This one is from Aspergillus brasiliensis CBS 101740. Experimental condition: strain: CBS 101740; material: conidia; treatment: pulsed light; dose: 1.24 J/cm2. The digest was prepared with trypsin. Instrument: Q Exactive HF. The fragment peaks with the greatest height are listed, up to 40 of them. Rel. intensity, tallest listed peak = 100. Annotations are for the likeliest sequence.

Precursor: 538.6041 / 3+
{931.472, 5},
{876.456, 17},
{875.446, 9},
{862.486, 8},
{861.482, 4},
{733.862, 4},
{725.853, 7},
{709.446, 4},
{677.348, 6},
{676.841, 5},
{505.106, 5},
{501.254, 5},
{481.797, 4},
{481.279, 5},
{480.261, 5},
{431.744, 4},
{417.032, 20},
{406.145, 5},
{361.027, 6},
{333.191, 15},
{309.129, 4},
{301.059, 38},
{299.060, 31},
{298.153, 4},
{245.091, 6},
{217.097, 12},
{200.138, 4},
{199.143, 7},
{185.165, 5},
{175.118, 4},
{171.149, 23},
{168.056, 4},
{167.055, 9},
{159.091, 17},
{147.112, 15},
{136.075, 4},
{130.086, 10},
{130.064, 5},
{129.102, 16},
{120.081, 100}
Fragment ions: 120.081 -> imm. F | 129.102 -> y1-H2O | 130.086 -> y1-NH3 | 147.112 -> y1 | 159.091 -> imm. W | 245.091 -> b2-NH3 | 309.129 -> GGGH internal | 333.191 -> y2 | 480.261 -> y3 | 676.841 -> y12++ | 677.348 -> y12++ M+1 | 733.862 -> y13++ | 931.472 -> y7
Candidates, best first:
- FNGGGHINHSLFWK [90%]
Mods: none; Theoretical neutral mass: 1612.7899 Da; Precursor error: +0.4 ppm; Intensity explained: 45%; Backbone bonds with an ion: 6 of 13; Species: Aspergillus brasiliensis; Order not fixed by the main ion series: G3-I7, N8-L11